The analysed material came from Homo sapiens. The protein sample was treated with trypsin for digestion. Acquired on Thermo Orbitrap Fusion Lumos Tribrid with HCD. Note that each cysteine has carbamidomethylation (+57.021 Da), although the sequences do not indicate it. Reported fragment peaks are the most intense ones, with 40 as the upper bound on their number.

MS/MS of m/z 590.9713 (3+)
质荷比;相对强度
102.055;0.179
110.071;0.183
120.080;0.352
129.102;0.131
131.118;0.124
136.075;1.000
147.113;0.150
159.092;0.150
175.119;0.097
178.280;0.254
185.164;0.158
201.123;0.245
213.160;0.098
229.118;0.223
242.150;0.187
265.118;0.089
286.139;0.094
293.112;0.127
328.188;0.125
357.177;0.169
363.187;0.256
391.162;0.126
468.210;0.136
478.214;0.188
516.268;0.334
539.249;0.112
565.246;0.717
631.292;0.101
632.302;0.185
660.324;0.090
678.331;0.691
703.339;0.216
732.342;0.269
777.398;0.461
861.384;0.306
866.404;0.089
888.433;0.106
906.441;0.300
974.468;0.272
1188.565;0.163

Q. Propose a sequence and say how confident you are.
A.
- LQEVIDVLETDGHFR (confidence 0.99)

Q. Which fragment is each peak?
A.
mz,ion
120.080,immonium F
516.268,y4
861.384,y7
974.468,y8
732.342,y6
242.150,b2
110.071,immonium H
102.055,immonium E
357.177,QEV internal
1188.565,y10
328.188,VID internal
631.292,y5
175.119,y1